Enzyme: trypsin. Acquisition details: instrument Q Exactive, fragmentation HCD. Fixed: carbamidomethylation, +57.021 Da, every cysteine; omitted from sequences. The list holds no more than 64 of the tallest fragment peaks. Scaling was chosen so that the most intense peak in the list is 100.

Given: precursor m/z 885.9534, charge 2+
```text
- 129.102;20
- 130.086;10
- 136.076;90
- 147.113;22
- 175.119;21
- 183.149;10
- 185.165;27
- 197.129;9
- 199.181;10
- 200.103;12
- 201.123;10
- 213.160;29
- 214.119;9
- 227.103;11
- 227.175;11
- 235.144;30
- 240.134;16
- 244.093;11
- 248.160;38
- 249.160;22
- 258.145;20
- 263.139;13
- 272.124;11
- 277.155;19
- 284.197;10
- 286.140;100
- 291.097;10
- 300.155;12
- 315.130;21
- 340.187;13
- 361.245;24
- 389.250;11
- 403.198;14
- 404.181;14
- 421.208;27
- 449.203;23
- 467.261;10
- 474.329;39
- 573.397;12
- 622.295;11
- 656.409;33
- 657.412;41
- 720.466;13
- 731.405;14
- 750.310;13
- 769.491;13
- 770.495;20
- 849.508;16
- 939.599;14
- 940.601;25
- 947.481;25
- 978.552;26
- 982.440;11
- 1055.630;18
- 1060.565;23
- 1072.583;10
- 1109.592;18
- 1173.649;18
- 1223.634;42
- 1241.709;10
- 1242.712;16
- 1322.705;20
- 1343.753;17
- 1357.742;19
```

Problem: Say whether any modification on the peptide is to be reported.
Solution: No modifications to list.

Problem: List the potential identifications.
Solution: GDLYVNMEEFVLLTK
Est. probability: 0.99

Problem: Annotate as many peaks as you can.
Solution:
286.14	b3
136.08	Imm-Y
1223.63	y10
474.33	y4
248.16	y2
421.21	a4
978.55	y8
361.25	y3
449.20	b4
147.11	y1
129.10	y1-H2O
1322.71	y11
258.15	a3
1109.59	y9
849.51	y7
720.47	y6
573.40	y5
130.09	y1-NH3

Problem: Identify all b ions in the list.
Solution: b3 and b4.

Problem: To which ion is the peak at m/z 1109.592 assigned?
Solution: The m/z 1109.592 peak is y9, meaning the last 9 residues (MEEFVLLTK), charge 1+.

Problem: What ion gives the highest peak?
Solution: The peak at m/z 286.140 is b3: the first 3 residues (GDL), charge 1+.